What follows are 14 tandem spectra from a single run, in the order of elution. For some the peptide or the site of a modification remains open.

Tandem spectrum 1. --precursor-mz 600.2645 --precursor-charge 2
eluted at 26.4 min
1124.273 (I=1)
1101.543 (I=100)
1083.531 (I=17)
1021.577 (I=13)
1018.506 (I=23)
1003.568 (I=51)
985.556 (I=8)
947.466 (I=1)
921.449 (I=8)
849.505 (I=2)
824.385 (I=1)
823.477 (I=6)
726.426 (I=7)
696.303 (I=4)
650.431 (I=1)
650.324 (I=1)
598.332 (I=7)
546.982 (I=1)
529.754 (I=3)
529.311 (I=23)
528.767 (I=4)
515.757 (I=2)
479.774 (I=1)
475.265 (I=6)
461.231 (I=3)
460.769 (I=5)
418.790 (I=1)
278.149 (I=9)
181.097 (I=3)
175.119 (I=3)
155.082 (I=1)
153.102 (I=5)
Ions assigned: 175.119 -> y1, 181.097 -> b2-H3PO4, 278.149 -> b3-H3PO4, 460.769 -> y9-H3PO4²⁺, 461.231 -> y8²⁺, 529.311 -> y5, 598.332 -> y6-H3PO4, 696.303 -> y6, 726.426 -> y7-H3PO4, 823.477 -> y8-H3PO4, 921.449 -> y8, 1018.506 -> y9
Best candidate: T(+79.97)PPKS(+79.97)PGSLR
Estimated probability: 0.99

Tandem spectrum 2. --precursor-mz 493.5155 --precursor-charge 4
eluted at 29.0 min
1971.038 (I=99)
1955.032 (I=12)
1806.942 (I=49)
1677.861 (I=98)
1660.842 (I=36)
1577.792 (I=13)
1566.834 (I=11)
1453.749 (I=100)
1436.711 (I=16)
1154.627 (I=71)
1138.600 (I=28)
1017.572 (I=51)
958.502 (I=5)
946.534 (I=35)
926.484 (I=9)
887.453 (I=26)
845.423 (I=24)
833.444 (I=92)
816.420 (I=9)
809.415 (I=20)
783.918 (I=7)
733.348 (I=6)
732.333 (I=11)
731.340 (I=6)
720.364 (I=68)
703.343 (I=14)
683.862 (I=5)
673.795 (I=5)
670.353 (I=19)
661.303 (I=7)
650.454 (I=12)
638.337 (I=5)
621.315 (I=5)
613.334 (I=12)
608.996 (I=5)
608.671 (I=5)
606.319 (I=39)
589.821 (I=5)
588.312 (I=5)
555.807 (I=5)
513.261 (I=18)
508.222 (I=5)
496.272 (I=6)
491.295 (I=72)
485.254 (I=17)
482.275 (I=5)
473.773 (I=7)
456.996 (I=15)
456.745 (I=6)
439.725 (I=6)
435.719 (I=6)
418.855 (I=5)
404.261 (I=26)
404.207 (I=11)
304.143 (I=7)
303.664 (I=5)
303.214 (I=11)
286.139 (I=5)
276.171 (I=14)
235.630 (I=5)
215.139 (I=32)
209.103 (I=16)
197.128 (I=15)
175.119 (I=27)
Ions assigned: 175.119 -> y1, 209.103 -> int. AH, 276.171 -> b2, 303.214 -> y2, 303.664 -> y5²⁺, 404.261 -> y3, 456.745 -> y16⁴⁺, 473.773 -> y8²⁺, 485.254 -> y13³⁺, 491.295 -> y4, 513.261 -> b9²⁺, 588.312 -> y5-H2O, 606.319 -> y5, 608.671 -> y16³⁺, 613.334 -> y11²⁺, 670.353 -> y12²⁺, 703.343 -> y6-NH3, 720.364 -> y6, 783.918 -> y14²⁺, 816.420 -> y7-NH3, 833.444 -> y7, 946.534 -> y8, 1017.572 -> y9, 1138.600 -> b10, 1154.627 -> y10, 1436.711 -> y13-NH3, 1453.749 -> y13, 1566.834 -> y14, 1677.861 -> y15-H2O, 1806.942 -> y16-NH3, 1971.038 -> parent
Best candidate: FKEINNAHAILNDSTKR
Estimated probability: 0.99

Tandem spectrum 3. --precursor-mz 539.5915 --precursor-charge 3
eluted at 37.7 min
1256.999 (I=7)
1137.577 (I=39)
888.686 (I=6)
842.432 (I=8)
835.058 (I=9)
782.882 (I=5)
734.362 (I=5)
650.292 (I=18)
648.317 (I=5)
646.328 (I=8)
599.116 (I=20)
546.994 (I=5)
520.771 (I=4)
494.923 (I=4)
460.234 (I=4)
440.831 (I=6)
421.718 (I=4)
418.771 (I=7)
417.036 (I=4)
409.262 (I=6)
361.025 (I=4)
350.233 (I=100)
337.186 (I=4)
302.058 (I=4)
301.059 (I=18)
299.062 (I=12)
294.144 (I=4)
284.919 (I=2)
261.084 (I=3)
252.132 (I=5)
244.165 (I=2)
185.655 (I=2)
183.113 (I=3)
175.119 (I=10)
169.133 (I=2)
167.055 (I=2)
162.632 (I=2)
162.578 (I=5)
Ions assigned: 175.119 -> y1, 421.718 -> y7²⁺, 520.771 -> y9²⁺, 646.328 -> y12-H3PO4²⁺, 842.432 -> y7, 1137.577 -> y10
Best candidate: QVT(+79.97)APPTPTHQGFR
Estimated probability: 0.90

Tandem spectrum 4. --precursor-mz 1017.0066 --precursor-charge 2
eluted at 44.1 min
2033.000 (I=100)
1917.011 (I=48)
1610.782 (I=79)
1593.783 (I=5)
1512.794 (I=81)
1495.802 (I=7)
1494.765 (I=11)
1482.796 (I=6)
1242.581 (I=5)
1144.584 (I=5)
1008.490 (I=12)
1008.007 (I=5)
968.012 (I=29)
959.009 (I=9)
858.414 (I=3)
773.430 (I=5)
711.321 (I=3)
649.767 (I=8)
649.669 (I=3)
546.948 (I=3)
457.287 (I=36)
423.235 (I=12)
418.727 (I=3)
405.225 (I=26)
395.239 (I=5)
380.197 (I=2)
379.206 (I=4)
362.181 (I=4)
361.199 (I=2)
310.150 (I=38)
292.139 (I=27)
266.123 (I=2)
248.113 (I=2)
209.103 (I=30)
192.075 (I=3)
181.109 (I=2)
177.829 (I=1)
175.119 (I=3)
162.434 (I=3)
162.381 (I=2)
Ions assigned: 175.119 -> y1, 181.109 -> a2, 209.103 -> b2, 292.139 -> b3-H2O, 310.150 -> b3, 395.239 -> a4, 405.225 -> b4-H2O, 423.235 -> b4, 457.287 -> y4, 711.321 -> y6, 773.430 -> b8-H2O, 968.012 -> parent-H3PO4²⁺, 1008.007 -> parent-H2O²⁺, 1008.490 -> parent-NH3²⁺, 1144.584 -> y11-H3PO4, 1242.581 -> y11, 1512.794 -> y15-H3PO4, 1610.782 -> y15, 2033.000 -> parent
Best candidate: AHTLPATVSLTTESS(+79.97)PGKR
Estimated probability: 0.85

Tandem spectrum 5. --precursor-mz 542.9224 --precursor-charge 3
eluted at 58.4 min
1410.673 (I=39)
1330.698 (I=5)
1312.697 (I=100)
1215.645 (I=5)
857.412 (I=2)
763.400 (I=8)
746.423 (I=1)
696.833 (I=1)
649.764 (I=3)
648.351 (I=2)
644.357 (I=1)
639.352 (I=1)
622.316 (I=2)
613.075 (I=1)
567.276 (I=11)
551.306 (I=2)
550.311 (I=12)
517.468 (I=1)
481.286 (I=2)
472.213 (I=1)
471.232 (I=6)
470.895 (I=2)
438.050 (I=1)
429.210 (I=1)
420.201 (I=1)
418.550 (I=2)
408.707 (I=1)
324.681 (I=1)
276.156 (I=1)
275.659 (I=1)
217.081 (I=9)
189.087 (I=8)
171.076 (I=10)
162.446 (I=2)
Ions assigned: 189.087 -> a2, 217.081 -> b2, 276.156 -> y2, 470.895 -> y12³⁺, 481.286 -> int. PNRL, 551.306 -> y10-H3PO4²⁺, 567.276 -> y5, 696.833 -> y12-H2O²⁺, 763.400 -> y7, 1215.645 -> y11-H3PO4, 1312.697 -> y12-H3PO4, 1410.673 -> y12
Best candidate: TDPNRLS(+79.97)PVGSFEK
Estimated probability: 0.90

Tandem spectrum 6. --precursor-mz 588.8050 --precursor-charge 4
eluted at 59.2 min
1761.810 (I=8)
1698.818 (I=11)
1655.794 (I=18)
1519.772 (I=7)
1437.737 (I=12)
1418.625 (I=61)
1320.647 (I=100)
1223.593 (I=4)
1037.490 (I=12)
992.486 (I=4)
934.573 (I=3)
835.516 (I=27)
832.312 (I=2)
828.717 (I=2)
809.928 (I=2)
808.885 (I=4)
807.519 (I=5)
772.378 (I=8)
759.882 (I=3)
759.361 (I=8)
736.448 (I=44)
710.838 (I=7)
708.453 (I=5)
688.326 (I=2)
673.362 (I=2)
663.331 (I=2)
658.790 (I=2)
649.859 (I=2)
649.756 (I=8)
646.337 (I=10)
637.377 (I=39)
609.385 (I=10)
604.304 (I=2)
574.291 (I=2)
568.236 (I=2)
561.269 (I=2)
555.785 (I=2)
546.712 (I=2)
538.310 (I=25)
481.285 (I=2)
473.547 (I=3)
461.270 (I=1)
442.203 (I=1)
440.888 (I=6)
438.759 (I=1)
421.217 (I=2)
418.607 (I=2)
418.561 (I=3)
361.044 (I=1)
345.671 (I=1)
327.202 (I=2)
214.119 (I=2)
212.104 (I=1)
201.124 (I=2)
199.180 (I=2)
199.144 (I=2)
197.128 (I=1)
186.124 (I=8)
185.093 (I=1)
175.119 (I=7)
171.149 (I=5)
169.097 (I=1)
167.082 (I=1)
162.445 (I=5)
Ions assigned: 167.082 -> int. PS-H2O, 171.149 -> int. VV-CO, 175.119 -> y1, 185.093 -> int. PS, 197.128 -> int. VP, 199.144 -> int. VV, 212.104 -> int. GPG, 327.202 -> int. GLGV, 421.217 -> int. PSVH, 473.547 -> y12³⁺, 481.285 -> b5, 538.310 -> b6, 568.236 -> y9²⁺, 609.385 -> a7, 637.377 -> b7, 646.337 -> y5, 708.453 -> a8, 736.448 -> b8, 759.361 -> y13²⁺, 772.378 -> y7-H3PO4, 807.519 -> a9, 808.885 -> y14²⁺, 835.516 -> b9, 934.573 -> b10, 1037.490 -> y9-H3PO4, 1223.593 -> y11-H3PO4, 1320.647 -> y12-H3PO4, 1418.625 -> y12, 1698.818 -> y15-NH3
Best candidate: RGPGLGVVVVPSVHQGS(+79.97)PMKDR
Estimated probability: 0.99

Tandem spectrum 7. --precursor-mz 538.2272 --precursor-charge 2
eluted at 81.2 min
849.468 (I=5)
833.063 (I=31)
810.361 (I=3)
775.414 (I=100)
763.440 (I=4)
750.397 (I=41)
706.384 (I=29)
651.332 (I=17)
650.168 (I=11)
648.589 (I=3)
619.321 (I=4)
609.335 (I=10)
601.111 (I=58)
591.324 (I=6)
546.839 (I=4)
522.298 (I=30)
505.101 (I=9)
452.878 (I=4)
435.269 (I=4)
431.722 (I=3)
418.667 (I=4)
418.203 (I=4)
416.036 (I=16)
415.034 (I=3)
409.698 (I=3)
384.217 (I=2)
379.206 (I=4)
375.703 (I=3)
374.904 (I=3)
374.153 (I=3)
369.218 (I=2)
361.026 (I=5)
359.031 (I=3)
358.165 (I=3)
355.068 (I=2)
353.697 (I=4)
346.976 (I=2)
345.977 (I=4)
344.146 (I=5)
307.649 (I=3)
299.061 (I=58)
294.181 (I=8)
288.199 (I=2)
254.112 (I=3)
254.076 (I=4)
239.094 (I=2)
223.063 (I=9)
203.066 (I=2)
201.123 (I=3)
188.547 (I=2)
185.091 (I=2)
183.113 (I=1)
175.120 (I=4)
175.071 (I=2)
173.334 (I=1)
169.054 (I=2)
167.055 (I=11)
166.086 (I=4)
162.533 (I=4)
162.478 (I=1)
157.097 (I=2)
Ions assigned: 175.071 -> a2, 175.120 -> y1, 203.066 -> b2, 288.199 -> y2, 353.697 -> y6²⁺, 431.722 -> y8-H3PO4²⁺, 435.269 -> y3, 522.298 -> y4, 591.324 -> y5-H2O, 609.335 -> y5, 706.384 -> y6, 775.414 -> y7-H3PO4
Best candidate: DSS(+79.97)PSSFLR
Estimated probability: 0.95

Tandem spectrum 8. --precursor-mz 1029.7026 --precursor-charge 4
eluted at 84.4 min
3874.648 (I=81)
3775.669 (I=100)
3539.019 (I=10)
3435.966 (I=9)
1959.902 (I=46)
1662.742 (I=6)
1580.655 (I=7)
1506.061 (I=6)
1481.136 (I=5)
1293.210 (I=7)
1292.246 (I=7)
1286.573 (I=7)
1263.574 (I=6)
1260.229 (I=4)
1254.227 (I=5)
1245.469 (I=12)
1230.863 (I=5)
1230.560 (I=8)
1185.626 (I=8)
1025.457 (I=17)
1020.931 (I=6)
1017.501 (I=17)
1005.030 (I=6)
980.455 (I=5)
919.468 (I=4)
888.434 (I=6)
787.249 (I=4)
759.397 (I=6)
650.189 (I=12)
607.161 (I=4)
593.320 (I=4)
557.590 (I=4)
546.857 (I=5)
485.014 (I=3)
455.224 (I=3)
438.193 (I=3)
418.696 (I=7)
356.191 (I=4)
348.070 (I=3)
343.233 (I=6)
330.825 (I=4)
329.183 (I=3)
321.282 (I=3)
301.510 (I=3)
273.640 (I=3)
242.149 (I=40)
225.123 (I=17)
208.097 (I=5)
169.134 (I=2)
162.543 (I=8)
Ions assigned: 225.123 -> b2-NH3, 242.149 -> b2, 329.183 -> b3, 343.233 -> y3, 759.397 -> y7, 888.434 -> y8, 1025.457 -> parent-NH3⁴⁺, 3874.648 -> y35
Best candidate: LQSGGGPVY(+79.97)ISGQHFVSVKESDDEDEEEEENNTSPVK
Estimated probability: 0.20
Close rivals: LQSGGGPVYISGQHFVS(+79.97)VKESDDEDEEEEENNTSPVK (prob. 0.15); LQSGGGPVYIS(+79.97)GQHFVSVKESDDEDEEEEENNTSPVK (prob. 0.10); LQSGGGPVYISGQHFVSVKES(+79.97)DDEDEEEEENNTSPVK (prob. 0.10)

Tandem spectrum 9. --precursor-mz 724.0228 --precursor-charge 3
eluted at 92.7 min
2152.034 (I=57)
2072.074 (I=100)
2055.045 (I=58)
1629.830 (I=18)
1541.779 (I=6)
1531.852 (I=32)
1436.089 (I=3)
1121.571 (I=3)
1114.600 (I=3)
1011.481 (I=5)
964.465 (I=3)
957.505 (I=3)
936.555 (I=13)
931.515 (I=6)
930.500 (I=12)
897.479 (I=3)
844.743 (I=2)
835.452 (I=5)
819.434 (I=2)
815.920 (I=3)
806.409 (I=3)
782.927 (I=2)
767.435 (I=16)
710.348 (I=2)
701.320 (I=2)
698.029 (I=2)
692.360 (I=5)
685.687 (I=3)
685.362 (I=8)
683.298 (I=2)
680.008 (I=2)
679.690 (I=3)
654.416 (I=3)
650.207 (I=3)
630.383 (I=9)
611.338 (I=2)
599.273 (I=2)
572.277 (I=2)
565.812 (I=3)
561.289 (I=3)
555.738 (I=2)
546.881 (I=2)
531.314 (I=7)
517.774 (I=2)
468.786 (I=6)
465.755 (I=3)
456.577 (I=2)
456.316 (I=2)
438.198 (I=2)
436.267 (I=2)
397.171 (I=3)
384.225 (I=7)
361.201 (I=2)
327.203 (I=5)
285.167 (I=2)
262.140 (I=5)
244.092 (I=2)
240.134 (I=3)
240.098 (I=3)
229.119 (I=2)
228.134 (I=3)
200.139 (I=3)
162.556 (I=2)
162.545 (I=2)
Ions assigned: 262.140 -> y2, 285.167 -> b2, 361.201 -> y3, 384.225 -> y7²⁺, 465.755 -> y8²⁺, 531.314 -> y5, 565.812 -> y10²⁺, 630.383 -> y6, 767.435 -> y7, 930.500 -> y8, 1541.779 -> b14-H3PO4
Best candidate: QRTLS(+79.97)TSGESLYHVLGVDK
Estimated probability: 0.30
Close rivals: QRT(+79.97)LSTSGESLYHVLGVDK (prob. 0.25); QRTLSTS(+79.97)GESLYHVLGVDK (prob. 0.20); QRTLST(+79.97)SGESLYHVLGVDK (prob. 0.15)

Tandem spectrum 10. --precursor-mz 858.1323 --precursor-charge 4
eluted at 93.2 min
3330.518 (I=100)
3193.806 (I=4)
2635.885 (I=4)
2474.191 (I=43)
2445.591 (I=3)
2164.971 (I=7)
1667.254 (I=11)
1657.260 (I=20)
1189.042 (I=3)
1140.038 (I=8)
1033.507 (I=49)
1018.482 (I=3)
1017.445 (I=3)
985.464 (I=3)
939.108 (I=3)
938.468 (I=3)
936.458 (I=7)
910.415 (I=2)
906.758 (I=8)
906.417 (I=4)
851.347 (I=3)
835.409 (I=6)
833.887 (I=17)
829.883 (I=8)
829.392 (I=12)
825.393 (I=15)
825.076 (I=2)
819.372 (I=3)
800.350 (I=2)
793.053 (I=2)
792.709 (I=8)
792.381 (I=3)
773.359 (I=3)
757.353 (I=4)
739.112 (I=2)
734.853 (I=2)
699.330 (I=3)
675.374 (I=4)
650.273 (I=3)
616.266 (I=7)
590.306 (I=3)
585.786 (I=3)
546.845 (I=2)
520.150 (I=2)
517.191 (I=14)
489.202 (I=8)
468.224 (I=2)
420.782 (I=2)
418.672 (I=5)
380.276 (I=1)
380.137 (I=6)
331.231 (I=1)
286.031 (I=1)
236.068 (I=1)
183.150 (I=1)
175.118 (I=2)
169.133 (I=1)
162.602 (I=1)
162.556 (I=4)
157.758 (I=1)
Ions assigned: 175.118 -> y1, 380.137 -> b3, 489.202 -> a4, 517.191 -> b4, 585.786 -> y11²⁺, 616.266 -> b5, 675.374 -> y7, 757.353 -> y14²⁺, 835.409 -> y8, 936.458 -> y9, 1017.445 -> y27³⁺, 1033.507 -> y10
Best candidate: (-17.03)-QMHHVTSLDRGS(+79.97)EFLDVEDHPTC(+57.02)TAASLGR
Estimated probability: 0.35
Close rivals: (-17.03)-QMHHVTS(+79.97)LDRGSEFLDVEDHPTC(+57.02)TAASLGR (prob. 0.30); (-17.03)-QMHHVT(+79.97)SLDRGSEFLDVEDHPTC(+57.02)TAASLGR (prob. 0.25)

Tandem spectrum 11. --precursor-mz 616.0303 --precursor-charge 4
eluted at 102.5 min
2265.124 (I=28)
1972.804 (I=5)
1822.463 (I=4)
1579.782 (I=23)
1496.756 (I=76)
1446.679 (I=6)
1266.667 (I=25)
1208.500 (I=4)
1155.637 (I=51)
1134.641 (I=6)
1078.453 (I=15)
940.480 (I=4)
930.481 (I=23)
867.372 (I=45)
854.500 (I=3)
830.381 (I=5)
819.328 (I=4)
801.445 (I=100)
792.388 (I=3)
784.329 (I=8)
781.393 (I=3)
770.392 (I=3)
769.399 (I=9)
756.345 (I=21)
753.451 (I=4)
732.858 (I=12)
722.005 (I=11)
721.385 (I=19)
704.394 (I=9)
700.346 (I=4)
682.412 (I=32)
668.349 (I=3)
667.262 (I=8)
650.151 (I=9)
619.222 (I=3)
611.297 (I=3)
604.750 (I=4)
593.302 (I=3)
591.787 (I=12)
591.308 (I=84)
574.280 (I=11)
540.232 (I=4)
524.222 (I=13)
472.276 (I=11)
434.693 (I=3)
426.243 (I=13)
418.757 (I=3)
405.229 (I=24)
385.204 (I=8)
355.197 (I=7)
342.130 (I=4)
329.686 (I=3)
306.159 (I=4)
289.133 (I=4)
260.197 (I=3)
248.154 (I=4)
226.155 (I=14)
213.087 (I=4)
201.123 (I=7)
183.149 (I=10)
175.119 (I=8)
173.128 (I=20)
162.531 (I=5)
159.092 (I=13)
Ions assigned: 159.092 -> imm W, 173.128 -> a2, 175.119 -> y1, 201.123 -> b2, 213.087 -> int. PD, 226.155 -> int. PK, 289.133 -> y2-NH3, 306.159 -> y2, 342.130 -> int. PDE, 355.197 -> int. EPK, 405.229 -> y3, 426.243 -> b4-H3PO4, 524.222 -> b4, 540.232 -> b9-H3PO4²⁺, 574.280 -> y4-NH3, 591.308 -> y4, 604.750 -> b10-H3PO4²⁺, 700.346 -> y11²⁺, 704.394 -> y5, 756.345 -> a6, 784.329 -> b6, 801.445 -> y6, 830.381 -> b14-H3PO4²⁺, 867.372 -> b7-H3PO4, 930.481 -> y7, 1155.637 -> y9, 1208.500 -> b10-H3PO4, 1266.667 -> y10-H2O, 1496.756 -> y12, 1579.782 -> y13-H3PO4
Best candidate: TVRS(+79.97)PYT(+79.97)PDEPKEPIWVMR
Estimated probability: 0.90

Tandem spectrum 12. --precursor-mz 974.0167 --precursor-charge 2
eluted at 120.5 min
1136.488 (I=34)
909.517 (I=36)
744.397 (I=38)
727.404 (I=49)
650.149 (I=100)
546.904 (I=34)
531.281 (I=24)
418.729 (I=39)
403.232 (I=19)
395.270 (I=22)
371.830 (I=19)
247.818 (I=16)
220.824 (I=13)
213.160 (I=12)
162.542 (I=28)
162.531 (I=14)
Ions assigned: 213.160 -> b2, 395.270 -> b4-H2O, 403.232 -> y3, 531.281 -> y4, 727.404 -> y6, 909.517 -> y8-H3PO4
Best candidate: VLISVATQQIS(+79.97)PVQIDR
Estimated probability: 0.90

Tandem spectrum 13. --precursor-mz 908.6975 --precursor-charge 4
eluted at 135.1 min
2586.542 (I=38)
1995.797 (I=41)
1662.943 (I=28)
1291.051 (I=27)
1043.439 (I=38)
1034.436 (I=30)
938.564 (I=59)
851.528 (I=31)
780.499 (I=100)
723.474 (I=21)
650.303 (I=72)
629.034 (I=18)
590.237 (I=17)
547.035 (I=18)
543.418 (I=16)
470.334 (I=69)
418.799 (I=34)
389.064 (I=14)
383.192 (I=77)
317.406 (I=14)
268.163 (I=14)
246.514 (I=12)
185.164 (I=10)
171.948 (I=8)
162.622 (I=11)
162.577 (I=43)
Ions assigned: 268.163 -> int. PGL, 383.192 -> int. PGLD, 470.334 -> y4, 723.474 -> y7, 780.499 -> y8, 851.528 -> y9, 938.564 -> y10, 1034.436 -> b19-H2O²⁺, 1043.439 -> b19²⁺, 1291.051 -> b24²⁺
Best candidate: KIEAERDSDTENSS(+79.97)PTSSAPGLDLLSAGGPVPLLK
Estimated probability: 0.30
Close rivals: KIEAERDSDTENS(+79.97)SPTSSAPGLDLLSAGGPVPLLK (prob. 0.10); KIEAERDSDTENSSPTS(+79.97)SAPGLDLLSAGGPVPLLK (prob. 0.05); KIEAERDS(+79.97)DTENSSPTSSAPGLDLLSAGGPVPLLK (prob. 0.05)

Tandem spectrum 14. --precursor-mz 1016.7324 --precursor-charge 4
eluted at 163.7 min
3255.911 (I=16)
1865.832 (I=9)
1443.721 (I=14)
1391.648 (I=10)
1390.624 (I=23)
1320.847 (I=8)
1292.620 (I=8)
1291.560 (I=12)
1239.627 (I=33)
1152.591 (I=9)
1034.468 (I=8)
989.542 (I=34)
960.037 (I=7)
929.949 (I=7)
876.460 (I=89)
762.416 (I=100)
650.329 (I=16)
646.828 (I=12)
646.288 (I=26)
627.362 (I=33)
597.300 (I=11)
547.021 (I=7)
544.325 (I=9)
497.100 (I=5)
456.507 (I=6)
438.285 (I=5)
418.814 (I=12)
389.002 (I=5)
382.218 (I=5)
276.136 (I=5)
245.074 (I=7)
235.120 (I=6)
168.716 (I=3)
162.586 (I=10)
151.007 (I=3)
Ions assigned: 235.120 -> b2, 245.074 -> int. DE, 544.325 -> b5, 597.300 -> b11-H3PO4²⁺, 627.362 -> b6-H3PO4, 646.288 -> b11²⁺, 646.828 -> b12-H3PO4²⁺, 762.416 -> y7, 876.460 -> y8, 929.949 -> b16²⁺, 989.542 -> y9, 1034.468 -> b9, 1152.591 -> y10, 1239.627 -> y11, 1291.560 -> b11, 1390.624 -> b12, 1443.721 -> y13
Best candidate: HPPVLT(+79.97)PPDQEVIQNLDQDEFQGFSYINPNFASVK
Estimated probability: 0.90

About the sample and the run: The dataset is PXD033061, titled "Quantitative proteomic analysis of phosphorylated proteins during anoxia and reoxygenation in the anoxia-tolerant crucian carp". The sample comes from Carassius carassius. The study asks how protein phosphorylation in the brain and liver of the anoxia-tolerant crucian carp changes during anoxia and reoxygenation. Fish were kept 5 days in normoxia, 5 days in anoxia, or 5 days in anoxia followed by 1 day of reoxygenation, and phosphopeptides were quantified label-free. This deposit holds only brain runs. Sample conditions: material: brain; extract: phosphopeptides (TiO2 enrichment). The proteins had been digested by trypsin. Instrument for these spectra: Q Exactive.